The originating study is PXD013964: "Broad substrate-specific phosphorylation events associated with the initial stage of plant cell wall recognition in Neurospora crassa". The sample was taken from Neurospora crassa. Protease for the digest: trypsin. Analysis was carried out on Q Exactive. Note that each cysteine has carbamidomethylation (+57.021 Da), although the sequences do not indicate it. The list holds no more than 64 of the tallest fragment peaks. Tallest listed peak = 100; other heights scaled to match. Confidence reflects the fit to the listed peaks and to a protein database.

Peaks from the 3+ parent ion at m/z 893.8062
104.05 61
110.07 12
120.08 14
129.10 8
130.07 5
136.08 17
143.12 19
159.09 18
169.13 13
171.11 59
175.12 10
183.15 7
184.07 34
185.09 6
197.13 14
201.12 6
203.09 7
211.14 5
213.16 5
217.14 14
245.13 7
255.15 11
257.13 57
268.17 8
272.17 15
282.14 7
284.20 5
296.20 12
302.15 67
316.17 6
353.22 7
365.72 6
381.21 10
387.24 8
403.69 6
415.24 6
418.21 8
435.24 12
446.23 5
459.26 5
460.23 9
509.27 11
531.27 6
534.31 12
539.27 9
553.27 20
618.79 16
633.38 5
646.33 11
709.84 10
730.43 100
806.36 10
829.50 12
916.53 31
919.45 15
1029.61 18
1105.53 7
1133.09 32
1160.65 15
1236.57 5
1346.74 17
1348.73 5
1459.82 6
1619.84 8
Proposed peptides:
  VAMLPPSVQHCIWMLSVPVVYPR	99%
Formula: C124H195N31O29S3
Precursor error: +2.6 ppm
Share of listed intensity explained: 73%
Backbone bonds with an ion: 16 of 22
From protein: Fso1 (so, Q7SDK1)
Position in protein: 999-1021
Protein's organism: Neurospora crassa
Measured neutral mass: 2678.397 Da
Residues the ladder does not order: V1-A2, P5-H10
What each peak is: 104.05: immonium M; 110.07: immonium H; 136.08: immonium Y; 143.12: a2; 159.09: immonium W; 169.13: int. VP-28; 171.11: b2; 175.12: y1; 183.15: int. LP-28; 185.09: int. PS; 197.13: int. VP; 201.12: int. LS; 203.09: int. AM; 211.14: int. LP; 217.14: int. ML-28; 245.13: int. ML; 255.15: y2-17; 272.17: y2; 282.14: int. PPS; 296.20: int. VPV; 302.15: b3; 316.17: int. AML; 365.72: y6^2; 381.21: int. PPSV; 387.24: a4; 415.24: b4; 418.21: y3-17; 435.24: y3; 459.26: int. PVVY; 509.27: int. PPSVQ; 534.31: y4; 633.38: y5; 646.33: int. PPSVQH; 730.43: y6; 829.50: y7; 916.53: y8; 1029.61: y9; 1133.09: y19^2; 1160.65: y10; 1346.74: y11; 1459.82: y12; 1619.84: y13